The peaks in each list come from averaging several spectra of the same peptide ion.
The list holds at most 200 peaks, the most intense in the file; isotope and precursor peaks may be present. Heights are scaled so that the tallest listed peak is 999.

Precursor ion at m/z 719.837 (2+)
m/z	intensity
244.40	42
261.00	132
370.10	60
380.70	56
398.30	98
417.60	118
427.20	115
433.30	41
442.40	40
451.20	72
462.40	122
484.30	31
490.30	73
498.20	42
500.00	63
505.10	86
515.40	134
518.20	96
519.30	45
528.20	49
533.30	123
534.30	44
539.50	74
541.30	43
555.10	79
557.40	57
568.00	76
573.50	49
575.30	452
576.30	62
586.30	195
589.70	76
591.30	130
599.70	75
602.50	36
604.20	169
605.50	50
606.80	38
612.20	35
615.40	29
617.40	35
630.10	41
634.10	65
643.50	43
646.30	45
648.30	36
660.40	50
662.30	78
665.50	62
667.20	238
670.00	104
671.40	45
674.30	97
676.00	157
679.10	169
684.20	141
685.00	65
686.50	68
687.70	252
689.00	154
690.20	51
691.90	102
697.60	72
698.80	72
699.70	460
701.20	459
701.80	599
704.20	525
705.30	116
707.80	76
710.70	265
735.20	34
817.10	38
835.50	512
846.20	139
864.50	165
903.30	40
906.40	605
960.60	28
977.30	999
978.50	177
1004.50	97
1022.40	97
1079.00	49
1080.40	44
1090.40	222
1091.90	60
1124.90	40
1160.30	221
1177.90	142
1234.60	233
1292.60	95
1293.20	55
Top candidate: GM(+15.99)GSIAAMEGTGVNK (99%)
PTMs: oxidation on M2 | Monoisotopic mass: 1437.6592 Da | Matched intensity: 47% | Taxon: Schizosaccharomyces pombe | Residues the ladder does not order: G1-M2, G3-S4, G12-V13
Annotation: y2 = 261.00; b5 = 462.40; a6 = 505.10; b6-H2O = 515.40; y5 = 518.20; y5 iso1 = 519.30; b6 = 533.30; b6 iso1 = 534.30; y6 = 575.30; b7-H2O = 586.30; b7 = 604.20; y7 = 704.20; y7 iso1 = 705.30; prec-H2O++ = 710.70; b8 = 735.20; y8 = 835.50; b9-H2O = 846.20; b9 = 864.50; b10-H2O = 903.30; y9 = 906.40; y10 = 977.30; b11-H2O = 1004.50; b11 = 1022.40; y11 = 1090.40; y13 = 1234.60; b14 = 1292.60

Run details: Organism: Schizosaccharomyces pombe. The technique used to fragment the peptides was CID. MS2 resolution: low (0.5 m/z tolerance).